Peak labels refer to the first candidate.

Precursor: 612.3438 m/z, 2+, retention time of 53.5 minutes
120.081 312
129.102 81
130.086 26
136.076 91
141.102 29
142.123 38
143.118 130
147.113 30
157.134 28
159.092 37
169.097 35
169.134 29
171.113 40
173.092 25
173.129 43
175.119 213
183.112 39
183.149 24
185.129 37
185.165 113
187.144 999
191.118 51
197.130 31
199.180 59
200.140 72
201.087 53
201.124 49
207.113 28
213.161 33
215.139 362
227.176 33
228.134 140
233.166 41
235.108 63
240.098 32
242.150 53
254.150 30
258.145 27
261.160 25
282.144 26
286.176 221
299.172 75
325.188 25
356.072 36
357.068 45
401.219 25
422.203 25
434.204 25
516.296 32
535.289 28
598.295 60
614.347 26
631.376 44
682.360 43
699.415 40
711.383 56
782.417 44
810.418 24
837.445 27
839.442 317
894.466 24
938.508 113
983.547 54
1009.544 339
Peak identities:
m/z 120.081: imm. F
m/z 143.118: AV-CO internal
m/z 157.134: IA-CO internal
m/z 171.113: AV internal
m/z 175.119: y1
m/z 185.129: IA internal
m/z 187.144: a2
m/z 197.130: b2-H2O
m/z 215.139: b2
m/z 228.134: AVG internal
m/z 233.166: LF-CO internal
m/z 242.150: GAL internal
m/z 261.160: LF internal
m/z 286.176: b3
m/z 299.172: AVGA internal
m/z 434.204: y3-NH3
m/z 598.295: y4
m/z 711.383: y5
m/z 782.417: y6
m/z 839.442: y7
m/z 938.508: y8
m/z 1009.544: y9
Likeliest peptide: TIAVGALFFER - almost certain, 99%
Modifications: none | Formula: C58H90N14O15 | Calculated mass: 1222.6710 Da | Precursor mass error: +1.7 ppm | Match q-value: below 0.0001 | Source protein: Cytochrome b-c1 complex subunit 9 (Uqcr10, Q8R1I1) | Protein's organism: Mus musculus

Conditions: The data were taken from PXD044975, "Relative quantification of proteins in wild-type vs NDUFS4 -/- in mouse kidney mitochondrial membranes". The sample derives from Mus musculus. The study examines how loss of complex I subunit NDUFS4, in a mouse model of Leigh syndrome, affects complex I structure, assembly and function. This dataset gives label-free relative quantification of proteins in kidney mitochondrial membranes from wild-type and ndufs4 knockout littermates, with repeated injections of one sample per genotype. The sample: material: kidney mitochondrial membranes; genotype: wild type; health: healthy; time: age 4-5 weeks. Digestion of the proteins employed trypsin. Which instrument and fragmentation? Q Exactive HF and HCD.